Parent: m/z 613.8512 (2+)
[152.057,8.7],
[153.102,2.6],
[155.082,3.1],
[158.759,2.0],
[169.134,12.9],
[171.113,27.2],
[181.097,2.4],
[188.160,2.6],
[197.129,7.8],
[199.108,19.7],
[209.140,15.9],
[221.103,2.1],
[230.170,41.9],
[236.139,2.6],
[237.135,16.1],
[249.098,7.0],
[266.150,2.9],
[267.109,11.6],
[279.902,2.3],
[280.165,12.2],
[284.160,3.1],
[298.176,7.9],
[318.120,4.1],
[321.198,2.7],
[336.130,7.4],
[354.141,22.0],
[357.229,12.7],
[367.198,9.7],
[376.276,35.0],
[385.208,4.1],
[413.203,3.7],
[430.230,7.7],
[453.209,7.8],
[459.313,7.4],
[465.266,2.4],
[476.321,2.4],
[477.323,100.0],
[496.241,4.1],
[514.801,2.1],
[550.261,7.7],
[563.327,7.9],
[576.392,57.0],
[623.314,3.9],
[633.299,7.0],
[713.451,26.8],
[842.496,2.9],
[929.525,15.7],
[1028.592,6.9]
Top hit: TPVSEHVTK(tmt) (confidence 99%)
Modifications: a TMT 6/10/11-plex tag on K9
Formula: C51[13C]4H92N13[15N]O17
Mass error: +0.7 ppm
Backbone bonds with an ion: 8 of 8
Species: Mus musculus
Measured neutral mass: 1225.688 Da
Fragment matches: y1 (376.276); y2 (477.323); y3 (576.392); y4 (713.451); y4^2 (357.229); y5 (842.496); y6 (929.525); y6^2 (465.266); y7 (1028.592); y7^2 (514.801); y8^2 (563.327); b2 (199.108); b3 (298.176); b4 (385.208); y2-18 (459.313); b2-18 (181.097); b3-18 (280.165); b4-18 (367.198); b5-18 (496.241); b6-18 (633.299); a2 (171.113); int. PV-28 (169.134); int. PV (197.129); int. HV-28 (209.140); int. HV (237.135); int. EH-18 (249.098); int. PVS-18 (266.150); int. EH (267.109); int. PVS (284.160); int. SEH-18 (336.130); int. SEH (354.141); int. PVSE (413.203); int. VSEH (453.209); int. PVSEH (550.261); tag ion (230.170)

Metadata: Organism(s): Mus musculus. The protease here was trypsin. MS instrument: Q Exactive HF.